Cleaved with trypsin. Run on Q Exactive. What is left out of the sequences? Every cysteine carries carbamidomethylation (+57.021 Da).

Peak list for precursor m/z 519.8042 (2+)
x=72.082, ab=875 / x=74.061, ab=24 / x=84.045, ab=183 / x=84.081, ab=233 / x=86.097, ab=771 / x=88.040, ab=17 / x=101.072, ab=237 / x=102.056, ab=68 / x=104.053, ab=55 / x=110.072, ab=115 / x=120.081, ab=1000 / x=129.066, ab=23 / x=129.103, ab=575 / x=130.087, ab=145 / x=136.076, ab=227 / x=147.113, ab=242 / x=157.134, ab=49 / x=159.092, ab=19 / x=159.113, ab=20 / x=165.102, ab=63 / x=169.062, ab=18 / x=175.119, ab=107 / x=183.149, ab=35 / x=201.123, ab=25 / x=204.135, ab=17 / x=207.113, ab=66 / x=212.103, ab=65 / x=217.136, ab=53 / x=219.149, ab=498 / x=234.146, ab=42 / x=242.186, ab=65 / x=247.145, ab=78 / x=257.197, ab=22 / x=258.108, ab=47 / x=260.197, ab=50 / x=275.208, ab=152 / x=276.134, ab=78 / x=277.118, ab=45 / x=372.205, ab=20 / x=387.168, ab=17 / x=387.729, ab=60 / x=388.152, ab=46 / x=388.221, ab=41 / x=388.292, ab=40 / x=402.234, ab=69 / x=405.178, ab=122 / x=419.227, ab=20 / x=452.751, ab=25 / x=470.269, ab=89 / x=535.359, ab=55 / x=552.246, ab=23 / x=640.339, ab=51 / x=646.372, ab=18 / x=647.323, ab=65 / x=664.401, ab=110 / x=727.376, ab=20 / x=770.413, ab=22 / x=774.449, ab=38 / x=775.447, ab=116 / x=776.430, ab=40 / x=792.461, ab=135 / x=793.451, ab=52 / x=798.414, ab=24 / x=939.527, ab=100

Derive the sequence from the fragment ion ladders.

A precursor at m/z 519.8042 with charge 2+ means a neutral mass of 1037.594 Da.

The y ladder begins at 19.018 (water plus a proton) and is read from the C-terminus:
y1 147.113: +128.095 = K
y2 275.208: +128.095 = K
y3 388.292: +113.084 = L/I
y4 535.359: +147.067 = F
y5 664.401: +129.042 = E
y6 792.461: +128.060 = Q
y7 939.527: +147.066 = F
From the final y ion to the whole peptide (MH+): 99.07 = V

VFQEFIKK, calculated mass 1037.591 Da, is the peptide that was matched. The steps do not tell L from I, so the letters chosen there are not shown by the ladders.

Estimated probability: 99%
Annotation: y1 at 147.113; y2 at 275.208; y3 at 388.292; y4 at 535.359; y5 at 664.401; y6 at 792.461; y7 at 939.527; y7^2 at 470.269; b2 at 247.145; y1-H2O at 129.103; y1-NH3 at 130.087; y2-H2O at 257.197; y6-H2O at 774.449; y6-H2O^2 at 387.729; y6-NH3^2 at 388.221; a2 at 219.149; internal IK at 242.186; internal QE at 258.108; internal FQ at 276.134; internal EF at 277.118; internal FQE-H2O at 387.168; internal FQE at 405.178; internal FQEF at 552.246; Imm-V at 72.082; Imm-E-H2O at 84.045; Imm-K-NH3 at 84.081; Imm-L/I at 86.097; Imm-Q at 101.072; Imm-E at 102.056; Imm-F at 120.081